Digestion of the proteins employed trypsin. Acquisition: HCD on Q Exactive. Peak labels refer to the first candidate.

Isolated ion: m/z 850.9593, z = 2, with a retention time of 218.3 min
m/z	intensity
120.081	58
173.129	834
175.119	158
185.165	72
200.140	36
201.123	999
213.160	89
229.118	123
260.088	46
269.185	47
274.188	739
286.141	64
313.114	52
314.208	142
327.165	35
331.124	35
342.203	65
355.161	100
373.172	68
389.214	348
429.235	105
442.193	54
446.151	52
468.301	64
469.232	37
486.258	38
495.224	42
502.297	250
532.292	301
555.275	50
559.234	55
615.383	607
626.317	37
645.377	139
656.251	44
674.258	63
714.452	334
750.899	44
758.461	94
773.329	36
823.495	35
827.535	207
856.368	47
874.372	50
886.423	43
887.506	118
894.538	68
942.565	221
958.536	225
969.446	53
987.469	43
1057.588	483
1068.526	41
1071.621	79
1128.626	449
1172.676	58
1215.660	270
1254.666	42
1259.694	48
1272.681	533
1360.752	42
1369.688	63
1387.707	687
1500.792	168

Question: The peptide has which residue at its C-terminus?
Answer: The residue is arginine (R).

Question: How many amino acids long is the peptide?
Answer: A total of 16 residues.

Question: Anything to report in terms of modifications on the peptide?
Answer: No, there is none to report.

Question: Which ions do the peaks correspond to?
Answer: {"b2": 201.12, "a2": 173.13, "y2": 274.19, "y13": 1387.71, "y5": 615.38, "y12": 1272.68, "y9": 1057.59, "y10": 1128.63, "y3": 389.21, "y6": 714.45, "y11": 1215.66, "y4": 502.30, "y8": 942.57, "y7": 827.54, "y14": 1500.79, "y1": 175.12, "b3": 314.21, "int LD": 229.12, "b4": 429.24, "int LV": 213.16, "int LV-CO": 185.17, "int LDGS": 373.17, "int LLD": 342.20, "int LDG": 286.14, "y13-H2O": 1369.69, "b10-H2O": 969.45, "b6-H2O": 555.28, "b9": 874.37, "b9-H2O": 856.37, "int DGS": 260.09, "y14²⁺": 750.90, "b10": 987.47, "y12-H2O": 1254.67, "b11-H2O": 1068.53, "b5": 486.26, "b7-H2O": 626.32, "int DGSA": 331.12}

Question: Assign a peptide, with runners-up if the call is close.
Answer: SLLDGSADDLVLLDVR, 0.99

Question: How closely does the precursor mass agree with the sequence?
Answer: Against the calculated m/z of 850.9569, the error is +2.8 ppm.

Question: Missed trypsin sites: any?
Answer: Missed cleavages: none.